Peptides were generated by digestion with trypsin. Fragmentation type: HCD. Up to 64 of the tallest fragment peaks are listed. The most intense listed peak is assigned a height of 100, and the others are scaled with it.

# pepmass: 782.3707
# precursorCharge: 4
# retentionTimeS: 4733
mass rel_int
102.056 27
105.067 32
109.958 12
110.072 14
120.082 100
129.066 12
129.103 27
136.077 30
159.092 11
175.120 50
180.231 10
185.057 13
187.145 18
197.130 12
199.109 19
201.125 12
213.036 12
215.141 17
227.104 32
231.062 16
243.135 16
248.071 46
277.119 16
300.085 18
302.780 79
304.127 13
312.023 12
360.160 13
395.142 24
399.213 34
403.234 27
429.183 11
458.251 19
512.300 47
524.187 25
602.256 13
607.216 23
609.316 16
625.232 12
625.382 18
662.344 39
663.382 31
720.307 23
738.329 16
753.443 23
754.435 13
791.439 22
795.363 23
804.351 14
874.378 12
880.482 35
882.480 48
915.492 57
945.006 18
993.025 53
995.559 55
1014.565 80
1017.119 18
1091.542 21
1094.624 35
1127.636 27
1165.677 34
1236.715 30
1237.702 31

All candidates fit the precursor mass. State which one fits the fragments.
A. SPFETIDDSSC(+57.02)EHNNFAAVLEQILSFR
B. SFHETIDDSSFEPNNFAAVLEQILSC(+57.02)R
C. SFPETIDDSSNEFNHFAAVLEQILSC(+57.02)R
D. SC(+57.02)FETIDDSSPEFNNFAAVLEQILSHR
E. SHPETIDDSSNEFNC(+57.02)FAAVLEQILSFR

Final answer: D, SC(+57.02)FETIDDSSPEFNNFAAVLEQILSHR. The number of matched b and y ions is 1 for A, 3 for B, 1 for C, 15 for D and 1 for E.

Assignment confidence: 99%
Fragment annotation: 102.056 is imm. E, 110.072 is imm. H, 120.082 is imm. F, 175.120 is y(1), 187.145 is int. TI-CO, 197.130 is int. TI-H2O, 199.109 is int. PE-CO, 201.125 is int. LS, 215.141 is int. TI, 227.104 is int. PE, 231.062 is int. DD, 243.135 is int. LE, 248.071 is b(2), 277.119 is int. FE, 395.142 is b(3), 399.213 is y(3), 512.300 is y(4), 524.187 is b(4), 607.216 is b(5)-H2O, 625.232 is b(5), 625.382 is y(5), 662.344 is y(17)+++, 720.307 is b(6)-H2O, 753.443 is y(6), 882.480 is y(7), 993.025 is y(17)++, 995.559 is y(8), 1165.677 is y(10), 1236.715 is y(11)